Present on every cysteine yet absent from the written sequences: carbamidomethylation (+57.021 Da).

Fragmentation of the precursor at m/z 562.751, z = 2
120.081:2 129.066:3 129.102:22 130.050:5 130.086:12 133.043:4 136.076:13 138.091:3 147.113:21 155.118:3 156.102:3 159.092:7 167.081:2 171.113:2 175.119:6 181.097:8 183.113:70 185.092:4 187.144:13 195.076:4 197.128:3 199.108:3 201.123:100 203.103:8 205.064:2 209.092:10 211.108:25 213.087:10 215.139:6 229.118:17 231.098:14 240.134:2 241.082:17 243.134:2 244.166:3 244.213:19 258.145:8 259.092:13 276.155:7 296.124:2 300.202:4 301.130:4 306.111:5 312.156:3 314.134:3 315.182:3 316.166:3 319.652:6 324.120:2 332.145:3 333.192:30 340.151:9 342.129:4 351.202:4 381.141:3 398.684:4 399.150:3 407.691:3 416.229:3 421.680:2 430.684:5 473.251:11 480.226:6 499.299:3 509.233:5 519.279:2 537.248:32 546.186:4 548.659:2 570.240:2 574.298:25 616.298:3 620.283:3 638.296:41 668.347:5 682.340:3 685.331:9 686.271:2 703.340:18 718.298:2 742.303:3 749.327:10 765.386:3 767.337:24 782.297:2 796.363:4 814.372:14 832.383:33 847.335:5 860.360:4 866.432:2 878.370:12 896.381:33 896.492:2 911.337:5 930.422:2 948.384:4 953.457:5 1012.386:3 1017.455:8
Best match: EVEETGM(+15.99)WK (confidence 99%)
PTMs: oxidation on M7
Chemical formula: C48H73N11O18S
Monoisotopic mass: 1123.4856 Da
Share of listed intensity explained: 61%
Bonds covered: 7 of 8
Protein's organism: Entamoeba histolytica
Observed mass: 1123.487 Da
Stretches of unproven order: E1-V2
Ion assignments:
  129.102 y1-H2O
  130.086 y1-NH3
  147.113 y1
  159.092 immonium W
  201.123 a2
  203.103 int. ET-CO
  205.064 int. GM(+15.99)
  211.108 b2-H2O
  213.087 int. ET-H2O
  229.118 b2
  231.098 int. ET
  241.082 int. EE-H2O
  259.092 int. EE
  306.111 int. TGM(+15.99)
  315.182 y2-H2O
  316.166 y2-NH3
  319.652 y5²⁺
  333.192 y2
  340.151 b3-H2O
  416.229 y3-CH4SO
  473.251 y4-CH4SO
  480.226 y3
  537.248 y4
  570.240 b5-H2O
  574.298 y5-CH4SO
  620.283 y5-H2O
  638.296 y5
  703.340 y6-CH4SO
  749.327 y6-H2O
  767.337 y6
  832.383 y7-CH4SO
  878.370 y7-H2O
  896.381 y7

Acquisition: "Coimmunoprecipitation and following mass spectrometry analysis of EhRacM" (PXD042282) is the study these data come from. The biological material was derived from Entamoeba histolytica HM-1:IMSS. Sample conditions: strain: HM-1:IMSS; material: trophozoites; genotype: empty vector (pEhEx-HA mock); treatment: DSP crosslinking; medium: BIS medium; extract: anti-HA co-immunoprecipitation eluate. The digestion used trypsin. Source instrument: Orbitrap Fusion Lumos.